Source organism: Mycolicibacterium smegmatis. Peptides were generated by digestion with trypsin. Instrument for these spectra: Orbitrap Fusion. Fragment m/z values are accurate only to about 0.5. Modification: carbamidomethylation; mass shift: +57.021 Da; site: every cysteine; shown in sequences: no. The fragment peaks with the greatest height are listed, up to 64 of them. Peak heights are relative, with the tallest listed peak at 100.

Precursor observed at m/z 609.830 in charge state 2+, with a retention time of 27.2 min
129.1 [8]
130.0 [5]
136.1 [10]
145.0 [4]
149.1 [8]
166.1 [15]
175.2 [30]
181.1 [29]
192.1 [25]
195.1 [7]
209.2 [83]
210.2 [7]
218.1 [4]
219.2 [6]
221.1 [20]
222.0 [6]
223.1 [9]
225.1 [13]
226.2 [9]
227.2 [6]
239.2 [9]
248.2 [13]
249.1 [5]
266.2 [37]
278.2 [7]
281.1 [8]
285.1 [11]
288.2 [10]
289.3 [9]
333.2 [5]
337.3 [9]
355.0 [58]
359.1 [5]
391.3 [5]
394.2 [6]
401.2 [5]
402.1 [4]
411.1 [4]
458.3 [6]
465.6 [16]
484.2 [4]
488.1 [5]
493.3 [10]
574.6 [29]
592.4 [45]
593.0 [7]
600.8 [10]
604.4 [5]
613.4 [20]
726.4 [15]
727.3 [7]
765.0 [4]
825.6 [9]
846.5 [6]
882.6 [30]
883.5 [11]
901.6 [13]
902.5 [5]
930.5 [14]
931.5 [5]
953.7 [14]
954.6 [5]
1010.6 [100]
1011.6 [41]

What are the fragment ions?
175.2 → y1
613.4 → y5
726.4 → y6
825.6 → y7
882.6 → y8
953.7 → y9
1010.6 → y10
574.6 → y11^2
209.2 → b2
266.2 → b3
337.3 → b4
394.2 → b5
493.3 → b6
192.1 → b2-17
248.2 → b3-18
181.1 → a2
600.8 → precursor-18^2
727.3 → y6+i
883.5 → y8+i
954.6 → y9+i
1011.6 → y10+i

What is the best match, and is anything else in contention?
AHGAGVIAMVHR (prob. 0.99)

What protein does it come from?
Oxidoreductase, zinc-binding dehydrogenase family protein (MSMEG_0097, A0QNM5), residues 160 to 171.

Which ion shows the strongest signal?
At m/z 1010.6 the ion is y10, which denotes the last 10 residues (GAGVIAMVHR), charge 1+.